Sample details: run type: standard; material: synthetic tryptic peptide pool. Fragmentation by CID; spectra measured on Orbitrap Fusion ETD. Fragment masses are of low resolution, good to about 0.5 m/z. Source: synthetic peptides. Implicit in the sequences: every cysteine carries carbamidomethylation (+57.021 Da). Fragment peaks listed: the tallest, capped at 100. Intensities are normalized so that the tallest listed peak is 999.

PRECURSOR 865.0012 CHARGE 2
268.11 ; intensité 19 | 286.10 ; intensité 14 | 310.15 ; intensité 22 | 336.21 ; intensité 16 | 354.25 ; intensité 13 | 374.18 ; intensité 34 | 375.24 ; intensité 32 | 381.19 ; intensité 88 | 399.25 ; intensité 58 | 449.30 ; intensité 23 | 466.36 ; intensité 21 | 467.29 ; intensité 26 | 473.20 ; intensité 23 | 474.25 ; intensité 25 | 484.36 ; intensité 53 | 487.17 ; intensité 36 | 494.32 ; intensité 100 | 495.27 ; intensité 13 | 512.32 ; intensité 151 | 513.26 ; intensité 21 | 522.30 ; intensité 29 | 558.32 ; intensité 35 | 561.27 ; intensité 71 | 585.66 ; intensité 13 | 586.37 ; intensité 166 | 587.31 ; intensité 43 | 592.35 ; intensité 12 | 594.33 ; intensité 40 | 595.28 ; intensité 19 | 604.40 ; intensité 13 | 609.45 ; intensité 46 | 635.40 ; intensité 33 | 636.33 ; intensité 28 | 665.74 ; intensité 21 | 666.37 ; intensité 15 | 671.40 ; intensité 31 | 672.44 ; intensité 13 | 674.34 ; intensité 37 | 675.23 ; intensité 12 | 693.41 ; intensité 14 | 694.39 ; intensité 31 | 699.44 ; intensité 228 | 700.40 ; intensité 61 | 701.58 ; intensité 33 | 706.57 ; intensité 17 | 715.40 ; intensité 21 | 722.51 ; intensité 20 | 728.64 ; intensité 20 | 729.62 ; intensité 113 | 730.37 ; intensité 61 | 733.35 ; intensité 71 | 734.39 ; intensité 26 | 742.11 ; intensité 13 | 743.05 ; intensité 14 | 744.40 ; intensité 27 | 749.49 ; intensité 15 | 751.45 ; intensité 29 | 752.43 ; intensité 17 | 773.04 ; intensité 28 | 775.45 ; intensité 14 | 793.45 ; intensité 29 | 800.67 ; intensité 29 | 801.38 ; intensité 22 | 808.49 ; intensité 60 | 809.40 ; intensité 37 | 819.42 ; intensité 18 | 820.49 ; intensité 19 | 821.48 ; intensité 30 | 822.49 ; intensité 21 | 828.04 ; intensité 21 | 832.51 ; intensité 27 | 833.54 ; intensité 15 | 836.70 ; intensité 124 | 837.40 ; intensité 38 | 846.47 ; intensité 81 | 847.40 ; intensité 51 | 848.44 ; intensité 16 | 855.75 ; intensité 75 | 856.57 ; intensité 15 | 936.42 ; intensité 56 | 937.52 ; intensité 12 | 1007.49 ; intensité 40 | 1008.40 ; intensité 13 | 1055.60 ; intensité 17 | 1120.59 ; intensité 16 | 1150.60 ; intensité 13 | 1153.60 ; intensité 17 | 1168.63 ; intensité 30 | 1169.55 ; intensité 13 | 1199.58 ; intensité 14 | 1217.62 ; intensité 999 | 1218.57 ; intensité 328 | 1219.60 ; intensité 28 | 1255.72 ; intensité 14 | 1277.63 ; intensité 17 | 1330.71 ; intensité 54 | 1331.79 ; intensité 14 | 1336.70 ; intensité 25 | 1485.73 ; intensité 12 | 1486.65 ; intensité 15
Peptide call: ALTLLPIADFLSVAER, probability 0.99
PTMs: none
Chemical formula: C80H133N19O23
Precursor mass error: +3.3 ppm
Matched intensity: 49%
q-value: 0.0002
Residues the ladder does not order: A1-L2, T3-L4, P6-I7, V13-R16
Identified fragments: 381.19 (b4-H2O) | 399.25 (b4) | 474.25 (y4) | 484.36 (a5) | 494.32 (b5-H2O) | 495.27 (b5-H2O iso1) | 512.32 (b5) | 513.26 (b5 iso1) | 561.27 (y5) | 674.34 (y6) | 675.23 (y6 iso1) | 694.39 (a7) | 773.04 (y14²⁺) | 793.45 (b8) | 821.48 (y7) | 936.42 (y8) | 937.52 (y8 iso1) | 1007.49 (y9) | 1008.40 (y9 iso1) | 1055.60 (b10) | 1168.63 (b11) | 1169.55 (b11 iso1) | 1217.62 (y11) | 1218.57 (y11 iso1) | 1255.72 (b12) | 1330.71 (y12) | 1331.79 (y12 iso1) | 1336.70 (b13-H2O)